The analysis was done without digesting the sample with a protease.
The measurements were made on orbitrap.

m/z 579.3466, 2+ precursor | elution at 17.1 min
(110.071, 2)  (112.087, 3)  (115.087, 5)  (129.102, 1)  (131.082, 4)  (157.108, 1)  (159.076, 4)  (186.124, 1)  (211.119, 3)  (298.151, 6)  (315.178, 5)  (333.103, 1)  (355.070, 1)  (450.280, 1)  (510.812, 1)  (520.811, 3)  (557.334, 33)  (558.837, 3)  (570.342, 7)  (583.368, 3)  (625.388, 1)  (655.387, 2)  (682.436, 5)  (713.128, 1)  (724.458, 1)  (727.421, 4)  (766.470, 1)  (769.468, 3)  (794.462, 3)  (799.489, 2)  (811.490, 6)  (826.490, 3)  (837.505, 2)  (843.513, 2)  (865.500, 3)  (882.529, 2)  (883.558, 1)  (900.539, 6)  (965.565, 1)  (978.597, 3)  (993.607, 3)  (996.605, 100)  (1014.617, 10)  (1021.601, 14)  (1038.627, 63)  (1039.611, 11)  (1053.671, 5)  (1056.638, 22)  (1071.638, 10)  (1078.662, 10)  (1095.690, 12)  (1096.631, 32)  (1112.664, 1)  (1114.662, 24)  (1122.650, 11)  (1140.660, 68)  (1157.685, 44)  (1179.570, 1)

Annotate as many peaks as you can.
m/z 843.513: y8
m/z 159.076: b2
m/z 315.178: b3
m/z 655.387: b7
m/z 811.490: b8
m/z 882.529: b9
m/z 1038.627: b10
m/z 727.421: y7-NH3
m/z 826.490: y8-NH3
m/z 298.151: b3-NH3
m/z 794.462: b8-NH3
m/z 865.500: b9-NH3
m/z 1021.601: b10-NH3
m/z 510.812: b10-H2O^2+
m/z 131.082: a2
m/z 570.342: precursor-H2O^2+
m/z 1157.685: precursor
m/z 112.087: imm R-NH3

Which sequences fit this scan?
{"SARVGLARART": 0.99}

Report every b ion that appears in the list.
b2, b3, b7, b8, b9 and b10.

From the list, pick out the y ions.
y8.